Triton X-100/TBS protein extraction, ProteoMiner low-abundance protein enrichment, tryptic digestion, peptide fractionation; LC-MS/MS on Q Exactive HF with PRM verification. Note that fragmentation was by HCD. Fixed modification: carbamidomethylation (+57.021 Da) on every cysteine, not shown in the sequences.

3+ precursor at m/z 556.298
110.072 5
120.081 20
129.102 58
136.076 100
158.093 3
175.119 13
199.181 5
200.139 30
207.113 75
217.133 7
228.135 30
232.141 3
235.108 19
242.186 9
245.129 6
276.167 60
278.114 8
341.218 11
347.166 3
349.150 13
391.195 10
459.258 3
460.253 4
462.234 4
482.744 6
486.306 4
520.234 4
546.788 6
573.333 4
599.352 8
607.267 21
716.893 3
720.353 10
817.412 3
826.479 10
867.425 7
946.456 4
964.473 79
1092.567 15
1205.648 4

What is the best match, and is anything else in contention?
AYNLIKPFLSEDTR 0.99

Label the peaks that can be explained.
| m/z | ion |
|---|---|
| 175.119 | y1 |
| 276.167 | y2 |
| 391.195 | y3 |
| 520.234 | y4 |
| 607.267 | y5 |
| 720.353 | y6 |
| 867.425 | y7 |
| 964.473 | y8 |
| 482.744 | y8++ |
| 1092.567 | y9 |
| 546.788 | y9++ |
| 1205.648 | y10 |
| 716.893 | y12++ |
| 235.108 | b2 |
| 349.150 | b3 |
| 462.234 | b4 |
| 158.093 | y1-NH3 |
| 946.456 | y8-H2O |
| 207.113 | a2 |
| 200.139 | int NL-CO |
| 217.133 | int PF-CO |
| 228.135 | int NL |
| 242.186 | int IK |
| 245.129 | int PF |
| 278.114 | int YN |
| 341.218 | int NLI |
| 486.306 | int IKPF |
| 120.081 | imm. F |
| 136.076 | imm. Y |